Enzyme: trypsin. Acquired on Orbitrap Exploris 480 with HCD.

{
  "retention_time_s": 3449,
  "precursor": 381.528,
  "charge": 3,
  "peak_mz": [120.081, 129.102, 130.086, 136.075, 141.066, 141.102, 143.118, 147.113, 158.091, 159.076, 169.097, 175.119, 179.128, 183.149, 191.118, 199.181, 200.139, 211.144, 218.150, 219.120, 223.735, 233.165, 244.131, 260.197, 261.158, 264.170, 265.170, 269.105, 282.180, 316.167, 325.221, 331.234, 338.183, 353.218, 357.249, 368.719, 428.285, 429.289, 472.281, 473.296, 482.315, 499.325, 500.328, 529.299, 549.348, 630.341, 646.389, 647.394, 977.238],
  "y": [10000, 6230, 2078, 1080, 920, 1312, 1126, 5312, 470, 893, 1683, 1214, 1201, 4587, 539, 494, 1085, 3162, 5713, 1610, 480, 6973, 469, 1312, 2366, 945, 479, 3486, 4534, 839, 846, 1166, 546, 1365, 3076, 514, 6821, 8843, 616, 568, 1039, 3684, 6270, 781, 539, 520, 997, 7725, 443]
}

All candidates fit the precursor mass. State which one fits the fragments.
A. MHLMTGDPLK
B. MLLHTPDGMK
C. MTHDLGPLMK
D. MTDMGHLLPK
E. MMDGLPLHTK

A. b and y ions that find a matching peak: 8 for A, 1 for B, 1 for C, 3 for D and 1 for E.

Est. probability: 99%
Ions assigned: 129.102: y1-H2O; 147.113: y1; 269.105: b2; 357.249: y3; 130.086: y1-NH3; 260.197: y2; 179.128: y3++; 529.299: y5; 472.281: y4; 630.341: y6
Looks chimeric with: IFAPLAK [z=2] - 218.150: y2; 261.158: b2; 331.234: y3; 428.285: y4; 499.325: y5; 646.389: y6